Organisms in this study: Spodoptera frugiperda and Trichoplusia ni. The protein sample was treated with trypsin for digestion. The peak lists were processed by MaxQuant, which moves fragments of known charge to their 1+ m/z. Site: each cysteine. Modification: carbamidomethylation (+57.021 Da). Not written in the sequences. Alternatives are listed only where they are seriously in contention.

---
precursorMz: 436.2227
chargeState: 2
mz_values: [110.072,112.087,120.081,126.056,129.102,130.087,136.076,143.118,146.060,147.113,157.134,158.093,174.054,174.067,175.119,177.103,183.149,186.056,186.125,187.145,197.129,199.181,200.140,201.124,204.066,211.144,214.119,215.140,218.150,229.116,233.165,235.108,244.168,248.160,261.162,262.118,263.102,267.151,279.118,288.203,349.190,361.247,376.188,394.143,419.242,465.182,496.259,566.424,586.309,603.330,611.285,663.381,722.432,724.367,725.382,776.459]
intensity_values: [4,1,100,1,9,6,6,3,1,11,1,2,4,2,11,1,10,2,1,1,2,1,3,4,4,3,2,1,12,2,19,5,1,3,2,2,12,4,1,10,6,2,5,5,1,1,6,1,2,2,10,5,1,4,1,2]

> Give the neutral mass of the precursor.
It comes to 870.431 Da, via (m/z − 1.00728) × 2.

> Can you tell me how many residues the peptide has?
Residue count: 7.

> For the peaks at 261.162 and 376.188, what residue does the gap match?
The difference is 115.026, which corresponds to aspartate (D), residue mass 115.027.

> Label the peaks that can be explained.
y1 +K 147.113, y2 +A 218.150, y3 +M 349.190, y4 +F 496.259, y5 +D 611.285, y6 +L 724.367, b2 +FL 261.162, b3 +D 376.188, y1-H2O 129.102, y1-NH3 130.087, y2-H2O 200.140, y2-NH3 201.124, a2 233.165, LD internal 229.116, DF-CO internal 235.108, DF internal 263.102, FM internal 279.118, DFM internal 394.143, DFMA internal 465.182, imm F 120.081

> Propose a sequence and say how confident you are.
FLDFMAK (secure)

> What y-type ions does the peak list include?
y1, y2, y3, y4, y5 and y6.

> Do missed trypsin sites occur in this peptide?
Zero.

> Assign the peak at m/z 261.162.
The ion b2 accounts for m/z 261.162: the first 2 residues (FL), charge 1+.